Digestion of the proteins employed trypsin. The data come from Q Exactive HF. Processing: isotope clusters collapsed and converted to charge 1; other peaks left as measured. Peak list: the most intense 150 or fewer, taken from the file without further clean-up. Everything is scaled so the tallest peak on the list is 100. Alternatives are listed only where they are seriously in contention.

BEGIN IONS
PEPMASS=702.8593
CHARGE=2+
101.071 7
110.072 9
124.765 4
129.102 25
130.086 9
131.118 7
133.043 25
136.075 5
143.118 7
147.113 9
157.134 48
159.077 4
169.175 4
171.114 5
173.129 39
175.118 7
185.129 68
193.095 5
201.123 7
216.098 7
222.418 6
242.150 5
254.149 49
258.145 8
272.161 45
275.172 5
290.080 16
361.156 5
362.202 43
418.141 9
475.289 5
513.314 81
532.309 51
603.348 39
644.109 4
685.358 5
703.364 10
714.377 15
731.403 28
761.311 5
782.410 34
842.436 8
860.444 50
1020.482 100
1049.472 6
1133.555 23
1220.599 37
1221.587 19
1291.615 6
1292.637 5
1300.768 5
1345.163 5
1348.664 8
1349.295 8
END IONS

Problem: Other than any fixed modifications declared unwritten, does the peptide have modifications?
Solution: Yes. Modification entry: carbamidomethylation on C5.

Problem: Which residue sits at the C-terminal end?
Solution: K, that is, lysine.

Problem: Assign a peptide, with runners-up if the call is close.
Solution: IASLC[Carbamidomethyl]EQAGLSQK
Match probability: 0.99

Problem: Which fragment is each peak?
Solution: 101.07 (immonium Q); 129.10 (y1-H2O); 130.09 (y1-NH3); 133.04 (immonium C(cam)); 143.12 (internal GL-CO); 147.11 (y1); 157.13 (a2); 159.08 (internal AS); 171.11 (internal GL); 173.13 (internal SL-CO); 185.13 (b2); 201.12 (internal SL); 216.10 (internal SQ); 242.15 (internal AGL); 254.15 (b3-H2O); 258.15 (y2-NH3); 272.16 (b3); 275.17 (y2); 290.08 (internal C[Carbamidomethyl]E); 361.16 (internal SLC[Carbamidomethyl]); 362.20 (y3); 418.14 (internal C[Carbamidomethyl]EQ); 475.29 (y4); 532.31 (y5); 603.35 (y6); 714.38 (y7-NH3); 731.40 (y7); 842.44 (y8-H2O); 860.44 (y8); 1020.48 (y9); 1133.56 (y10); 1220.60 (y11); 1291.62 (y12)

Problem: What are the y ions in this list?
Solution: y1, y2, y3, y4, y5, y6, y7, y8, y9, y10, y11 and y12.

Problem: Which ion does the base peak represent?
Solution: Assignment for m/z 1020.482: y9, i.e. the last 9 residues (CEQAGLSQK), charge 1+.

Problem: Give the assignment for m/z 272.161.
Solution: Assignment for m/z 272.161: b3, i.e. the first 3 residues (IAS), charge 1+.

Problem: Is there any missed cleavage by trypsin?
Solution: The peptide contains none.